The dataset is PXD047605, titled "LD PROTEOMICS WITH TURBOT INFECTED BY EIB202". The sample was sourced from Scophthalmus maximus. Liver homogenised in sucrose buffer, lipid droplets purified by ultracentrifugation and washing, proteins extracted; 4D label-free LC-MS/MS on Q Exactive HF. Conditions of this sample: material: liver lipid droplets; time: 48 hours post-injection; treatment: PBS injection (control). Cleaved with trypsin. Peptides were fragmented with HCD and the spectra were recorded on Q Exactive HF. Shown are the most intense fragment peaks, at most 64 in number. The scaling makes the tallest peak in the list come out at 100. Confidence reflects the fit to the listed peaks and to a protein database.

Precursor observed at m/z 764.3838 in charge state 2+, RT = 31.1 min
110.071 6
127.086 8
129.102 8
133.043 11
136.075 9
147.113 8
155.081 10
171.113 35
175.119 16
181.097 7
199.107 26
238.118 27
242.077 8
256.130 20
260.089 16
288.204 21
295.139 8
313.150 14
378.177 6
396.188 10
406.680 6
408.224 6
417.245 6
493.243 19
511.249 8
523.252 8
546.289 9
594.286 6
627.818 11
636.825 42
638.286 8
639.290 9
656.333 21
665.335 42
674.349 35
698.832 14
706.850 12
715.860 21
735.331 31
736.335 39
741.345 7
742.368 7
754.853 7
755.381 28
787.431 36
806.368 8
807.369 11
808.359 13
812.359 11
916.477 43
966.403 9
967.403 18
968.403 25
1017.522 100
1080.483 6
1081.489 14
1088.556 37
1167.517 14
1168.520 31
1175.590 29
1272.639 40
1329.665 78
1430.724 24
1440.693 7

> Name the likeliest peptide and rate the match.
#1 PTGPSATEIQEELR - 0.99

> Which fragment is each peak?
175.119 is y1 +R, 288.204 is y2 +L, 417.245 is y3 +E, 546.289 is y4 +E, 674.349 is y5 +Q, 787.431 is y6 +I, 916.477 is y7 +E, 1017.522 is y8 +T, 1088.556 is y9 +A, 1175.590 is y10 +S, 1272.639 is y11 +P, 636.825 is y11++, 1329.665 is y12 +G, 665.335 is y12++, 1430.724 is y13 +T, 715.860 is y13++, 199.107 is b2 +PT, 256.130 is b3 +G, 511.249 is b6 +PSA, 741.345 is b8 +TE, 656.333 is y5-H2O, 627.818 is y11-H2O++, 706.850 is y13-H2O++, 181.097 is b2-H2O, 238.118 is b3-H2O, 493.243 is b6-H2O, 594.286 is b7-H2O, 171.113 is a2, 755.381 is parent-H2O++, 127.086 is internal-GP-CO, 155.081 is internal-GP, 313.150 is internal-GPSA

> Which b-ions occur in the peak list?
b2, b3, b6 and b8.

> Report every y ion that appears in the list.
y1, y2, y3, y4, y5, y6, y7, y8, y9, y10, y11, y12 and y13.

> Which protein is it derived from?
Coiled-coil-helix-coiled-coil-helix domain containing 6b (LOC118309699, A0A8D3CCD8), residues 64 to 77.